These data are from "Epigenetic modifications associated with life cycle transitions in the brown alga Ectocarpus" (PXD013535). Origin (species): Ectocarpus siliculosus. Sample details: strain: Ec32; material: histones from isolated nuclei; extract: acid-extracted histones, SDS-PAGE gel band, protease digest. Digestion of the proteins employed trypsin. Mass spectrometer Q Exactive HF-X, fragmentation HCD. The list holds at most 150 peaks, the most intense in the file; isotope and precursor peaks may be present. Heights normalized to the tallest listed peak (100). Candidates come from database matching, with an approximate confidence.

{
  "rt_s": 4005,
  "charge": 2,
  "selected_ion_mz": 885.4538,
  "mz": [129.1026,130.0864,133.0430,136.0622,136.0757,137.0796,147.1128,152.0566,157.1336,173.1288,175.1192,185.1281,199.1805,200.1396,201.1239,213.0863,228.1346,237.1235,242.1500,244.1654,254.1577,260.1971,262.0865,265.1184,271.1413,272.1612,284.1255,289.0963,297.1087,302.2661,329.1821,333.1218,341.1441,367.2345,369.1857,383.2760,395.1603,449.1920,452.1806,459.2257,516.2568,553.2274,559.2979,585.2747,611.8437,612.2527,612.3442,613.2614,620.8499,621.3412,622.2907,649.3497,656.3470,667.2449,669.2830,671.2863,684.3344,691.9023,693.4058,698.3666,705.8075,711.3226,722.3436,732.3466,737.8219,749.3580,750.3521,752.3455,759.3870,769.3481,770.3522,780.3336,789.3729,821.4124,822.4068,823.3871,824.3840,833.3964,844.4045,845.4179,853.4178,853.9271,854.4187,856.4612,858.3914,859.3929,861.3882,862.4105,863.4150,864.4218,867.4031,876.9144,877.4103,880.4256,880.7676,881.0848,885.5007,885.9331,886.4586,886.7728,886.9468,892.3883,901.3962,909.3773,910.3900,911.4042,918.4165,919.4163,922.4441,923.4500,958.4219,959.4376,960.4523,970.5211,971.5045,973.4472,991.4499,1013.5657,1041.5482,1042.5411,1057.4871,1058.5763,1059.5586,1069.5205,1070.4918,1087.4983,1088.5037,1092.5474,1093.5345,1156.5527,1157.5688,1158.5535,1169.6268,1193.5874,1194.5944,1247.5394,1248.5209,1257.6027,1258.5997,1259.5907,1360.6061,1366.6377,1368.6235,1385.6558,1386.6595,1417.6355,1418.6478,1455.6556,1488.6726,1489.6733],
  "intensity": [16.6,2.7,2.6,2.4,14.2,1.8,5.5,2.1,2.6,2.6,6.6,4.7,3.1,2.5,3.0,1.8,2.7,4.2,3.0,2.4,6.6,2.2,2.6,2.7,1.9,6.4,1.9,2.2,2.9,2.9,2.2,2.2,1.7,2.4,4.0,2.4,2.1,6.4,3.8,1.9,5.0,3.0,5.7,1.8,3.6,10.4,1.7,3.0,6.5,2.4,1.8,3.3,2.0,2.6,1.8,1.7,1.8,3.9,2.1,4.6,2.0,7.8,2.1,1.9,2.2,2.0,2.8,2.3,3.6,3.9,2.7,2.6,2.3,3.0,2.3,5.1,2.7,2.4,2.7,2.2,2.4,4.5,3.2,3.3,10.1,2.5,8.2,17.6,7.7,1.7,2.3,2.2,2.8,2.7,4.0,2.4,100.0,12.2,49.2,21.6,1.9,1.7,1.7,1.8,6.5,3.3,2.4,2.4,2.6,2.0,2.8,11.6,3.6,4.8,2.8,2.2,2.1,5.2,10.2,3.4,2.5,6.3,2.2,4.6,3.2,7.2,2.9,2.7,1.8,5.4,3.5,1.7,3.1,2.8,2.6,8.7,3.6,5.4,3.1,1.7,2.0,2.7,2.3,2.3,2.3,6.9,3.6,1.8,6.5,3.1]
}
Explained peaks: 147.1128: y1 +K; 260.1971: y2 +L; 722.3436: y6; 823.3871: y7 +T; 922.4441: y8 +V; 1069.5205: y9 +F; 1156.5527: y10 +S; 1257.6027: y11 +T; 1385.6558: y12 +Q; 185.1281: b2 +LA; 272.1612: b3 +S; 129.1026: y1-18; 130.0864: y1-17; 759.3870: y7-64; 1368.6235: y12-17; 684.3344: y12-18^2; 367.2345: b4-18; 157.1336: a2; 244.1654: a3; 824.3840: y7 M+1; 923.4500: y8 M+1; 1258.5997: y11 M+1; 1386.6595: y12 M+1
Possible sequences: {"LASLQTSFVTM[+15.9949]DEALK": "90%"}
Modified residues: oxidation on M11; Chemical formula: C77H128N18O27S; Calculated monoisotopic mass: 1768.8917 Da; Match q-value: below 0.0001; Protein: Uncharacterized protein (Esi_0016_0133, D7FLL6); Protein's organism: Ectocarpus siliculosus; Measured neutral mass: 1768.893 Da; Residues whose order the peaks leave open: L1-A2, M11-A14